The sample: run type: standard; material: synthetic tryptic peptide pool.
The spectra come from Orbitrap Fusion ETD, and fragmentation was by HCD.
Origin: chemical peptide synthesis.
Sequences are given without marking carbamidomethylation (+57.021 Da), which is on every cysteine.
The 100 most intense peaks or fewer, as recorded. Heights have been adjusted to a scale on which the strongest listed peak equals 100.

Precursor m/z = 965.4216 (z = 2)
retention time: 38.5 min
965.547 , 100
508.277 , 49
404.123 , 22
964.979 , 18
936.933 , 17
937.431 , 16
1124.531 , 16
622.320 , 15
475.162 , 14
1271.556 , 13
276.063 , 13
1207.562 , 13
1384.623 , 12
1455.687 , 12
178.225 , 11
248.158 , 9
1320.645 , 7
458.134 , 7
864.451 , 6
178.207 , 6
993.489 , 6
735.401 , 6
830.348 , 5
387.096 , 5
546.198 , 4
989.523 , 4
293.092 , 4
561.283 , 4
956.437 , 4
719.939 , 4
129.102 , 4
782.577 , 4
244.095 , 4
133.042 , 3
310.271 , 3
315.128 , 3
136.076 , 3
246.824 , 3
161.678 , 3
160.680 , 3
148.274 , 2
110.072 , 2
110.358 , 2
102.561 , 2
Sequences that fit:
1. CDQAALM[+15.9949]MEELNPYTK - 0.95
Molecular formula: C80H128N20O29S3; Intensity explained: 50%; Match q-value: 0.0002; Precursor neutral mass: 1928.829 Da; Order taken from the database: C1-D2, P13-Y14, T15-K16
Ions assigned:
- 129.102: y1-H2O
- 133.042: a1
- 136.076: immonium Y
- 244.095: internal DQ
- 248.158: y2
- 276.063: b2
- 315.128: internal DQA
- 387.096: b3-NH3
- 404.123: b3
- 458.134: b4-NH3
- 475.162: b4
- 508.277: y4
- 546.198: b5
- 622.320: y5
- 735.401: y6
- 864.451: y7
- 993.489: y8
- 1124.531: y9
- 1207.562: y10-CH4SO
- 1271.556: y10
- 1320.645: y11-CH4SO
- 1455.687: y12